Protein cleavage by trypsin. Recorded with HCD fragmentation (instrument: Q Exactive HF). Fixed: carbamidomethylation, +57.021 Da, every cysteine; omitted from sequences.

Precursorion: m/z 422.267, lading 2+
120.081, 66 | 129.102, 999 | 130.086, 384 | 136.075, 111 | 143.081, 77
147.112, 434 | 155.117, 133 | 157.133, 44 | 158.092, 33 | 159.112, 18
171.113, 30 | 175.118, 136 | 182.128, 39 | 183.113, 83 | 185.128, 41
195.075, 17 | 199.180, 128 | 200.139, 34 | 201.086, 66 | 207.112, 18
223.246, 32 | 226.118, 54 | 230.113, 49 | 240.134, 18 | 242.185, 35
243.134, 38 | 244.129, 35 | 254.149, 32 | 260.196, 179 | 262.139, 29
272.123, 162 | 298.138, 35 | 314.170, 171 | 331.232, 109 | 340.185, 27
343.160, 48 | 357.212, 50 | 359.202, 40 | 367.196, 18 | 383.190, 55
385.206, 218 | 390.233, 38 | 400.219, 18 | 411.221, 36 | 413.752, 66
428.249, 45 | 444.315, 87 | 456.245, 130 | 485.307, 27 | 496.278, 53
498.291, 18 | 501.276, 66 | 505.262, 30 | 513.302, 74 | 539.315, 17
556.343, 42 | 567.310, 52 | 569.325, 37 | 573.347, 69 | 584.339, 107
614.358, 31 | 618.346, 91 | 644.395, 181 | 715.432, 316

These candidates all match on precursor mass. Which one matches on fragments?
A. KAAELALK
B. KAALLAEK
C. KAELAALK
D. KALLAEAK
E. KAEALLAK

A fits best.

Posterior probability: 99%
Annotated peaks: 129.10 -> y1-H2O, 130.09 -> y1-NH3, 147.11 -> y1, 182.13 -> b2-H2O, 183.11 -> b2-NH3, 200.14 -> b2, 242.19 -> y2-H2O, 254.15 -> b3-NH3, 260.20 -> y2, 272.12 -> int AAE, 314.17 -> int AEL, 331.23 -> y3, 383.19 -> b4-NH3, 385.21 -> int AAEL, 400.22 -> b4, 413.75 -> prec-NH3++, 444.32 -> y4, 485.31 -> a5, 496.28 -> b5-NH3, 513.30 -> b5, 556.34 -> a6, 567.31 -> b6-NH3, 584.34 -> b6, 644.40 -> y6, 715.43 -> y7